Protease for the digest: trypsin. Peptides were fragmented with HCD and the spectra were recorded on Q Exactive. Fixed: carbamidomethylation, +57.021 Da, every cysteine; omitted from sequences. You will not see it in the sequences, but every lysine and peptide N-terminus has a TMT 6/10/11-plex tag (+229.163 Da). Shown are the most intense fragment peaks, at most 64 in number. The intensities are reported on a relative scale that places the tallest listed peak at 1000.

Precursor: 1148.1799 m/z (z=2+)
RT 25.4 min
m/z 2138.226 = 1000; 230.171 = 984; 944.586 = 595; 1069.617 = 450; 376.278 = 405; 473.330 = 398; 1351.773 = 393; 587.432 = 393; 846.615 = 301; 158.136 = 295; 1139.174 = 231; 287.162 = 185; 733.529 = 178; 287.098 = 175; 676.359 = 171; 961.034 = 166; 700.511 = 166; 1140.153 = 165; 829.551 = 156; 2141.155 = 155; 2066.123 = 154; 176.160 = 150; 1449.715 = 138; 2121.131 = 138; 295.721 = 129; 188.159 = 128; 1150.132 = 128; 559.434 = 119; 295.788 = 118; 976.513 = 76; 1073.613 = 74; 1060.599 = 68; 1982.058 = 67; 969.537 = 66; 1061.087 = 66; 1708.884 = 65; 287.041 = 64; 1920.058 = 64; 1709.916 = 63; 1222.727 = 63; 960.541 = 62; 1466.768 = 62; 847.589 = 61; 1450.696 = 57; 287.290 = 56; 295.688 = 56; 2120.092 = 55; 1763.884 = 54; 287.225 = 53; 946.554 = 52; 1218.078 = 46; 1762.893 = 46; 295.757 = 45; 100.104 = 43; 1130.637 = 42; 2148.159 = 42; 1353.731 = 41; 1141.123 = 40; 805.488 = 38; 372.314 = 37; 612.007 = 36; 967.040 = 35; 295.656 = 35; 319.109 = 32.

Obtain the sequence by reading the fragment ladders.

For the precursor at m/z 1148.1799 in charge state 2+, the neutral mass is 2294.345 Da.

We read the y series from the C-terminus, starting from water plus a proton (19.018):
y1 376.278: +357.260 = K(+229.16)
y2 733.529: +357.251 = K(+229.16)
y3 846.615: +113.086 = L/I
y? 1222.727: +376.112 = an open gap
y? 1351.773: +129.046 = E
What is left from the last y ion to MH+: 943.58 = an open gap

b series read N-terminus first; origin at a proton (1.007):
b1 587.432: +586.425 = K(+229.16) with the terminal +229.16
b2 700.511: +113.079 = L/I
b3 829.551: +129.040 = E
b4 944.586: +115.035 = D
b5 1073.613: +129.027 = E
b? 1449.715: +376.102 = an open gap
b? 1920.058: +470.343 = a gap, perhaps K(+229.16) + L/I
From the final b ion to the whole peptide (MH+ minus water): 357.28 = K(+229.16)

These singly charged ions give only part of the sequence: KLEDE{376.102}LKK. Leu and Ile weigh the same, so both are written L.

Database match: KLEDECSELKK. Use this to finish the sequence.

C[Carbamidomethyl]SE weighs 376.105, for the gap of 376.102.
Its calculated mass is 2294.333 Da, and the precursor gives 2294.345.

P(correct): 99%
Ion assignments:
230.171  cleaved tag
376.278  y1
559.434  a1
587.432  b1
700.511  b2
733.529  y2
829.551  b3
846.615  y3
944.586  b4
960.541  b10++
1073.613  b5
1139.174  precursor-H2O++
1222.727  y6
1351.773  y7
1449.715  b8
1466.768  y8
1920.058  b10